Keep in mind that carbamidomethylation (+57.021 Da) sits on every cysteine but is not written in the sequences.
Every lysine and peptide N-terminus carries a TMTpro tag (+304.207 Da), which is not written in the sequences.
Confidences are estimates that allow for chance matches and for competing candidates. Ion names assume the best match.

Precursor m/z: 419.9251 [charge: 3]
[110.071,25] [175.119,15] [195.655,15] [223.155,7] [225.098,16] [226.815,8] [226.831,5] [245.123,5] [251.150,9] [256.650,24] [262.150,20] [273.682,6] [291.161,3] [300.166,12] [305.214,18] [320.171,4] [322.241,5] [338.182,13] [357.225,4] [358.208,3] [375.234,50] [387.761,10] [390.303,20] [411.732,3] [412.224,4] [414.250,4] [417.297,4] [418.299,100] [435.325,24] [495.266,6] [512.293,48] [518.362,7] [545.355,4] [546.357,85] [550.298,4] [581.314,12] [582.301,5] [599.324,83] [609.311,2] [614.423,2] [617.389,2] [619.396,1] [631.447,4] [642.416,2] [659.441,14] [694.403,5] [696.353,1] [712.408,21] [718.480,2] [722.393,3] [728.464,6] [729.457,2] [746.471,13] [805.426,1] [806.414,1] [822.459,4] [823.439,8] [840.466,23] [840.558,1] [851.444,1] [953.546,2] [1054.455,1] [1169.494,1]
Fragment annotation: b1 418.299, b2 546.357, y5 599.324, y3 375.234, y4 512.293, imm H 110.071, y4^2 256.650, y7 840.466, y6 712.408, a1 390.303, y2 262.150, tag ion 305.214, int(SH) 225.098, y1 175.119, b3 659.441, int(ISH) 338.182, b4 746.471, y5^2 300.166, y5-H2O 581.314, int(HI) 251.150, y7-NH3 823.439, int(HI-CO) 223.155, a2 518.362, b4-H2O 728.464, y4-NH3 495.266, y2-NH3 245.123, y5-NH3 582.301, y6-H2O 694.403, y3-H2O 357.225, a3 631.447, y7-NH3^2 412.224, p-NH3^3 414.250, y7-H2O 822.459, int(ISH-H2O) 320.171, y3-NH3 358.208, y7-H2O^2 411.732, y5-H2O^2 291.161, a4 718.480, b3-NH3 642.416
Shortlist:
- IQISHISR [0.99]
PTMs: only the fixed ones
Elemental formula: C49[13C]7H97N15[15N]2O15
Monoisotopic mass: 1256.7526 Da
Precursor error: +0.7 ppm
Bond coverage: 7 of 7
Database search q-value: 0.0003
Observed mass: 1256.753 Da
Order taken from the database: none

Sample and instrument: Digestion was done with trypsin. Run on Orbitrap Fusion Lumos.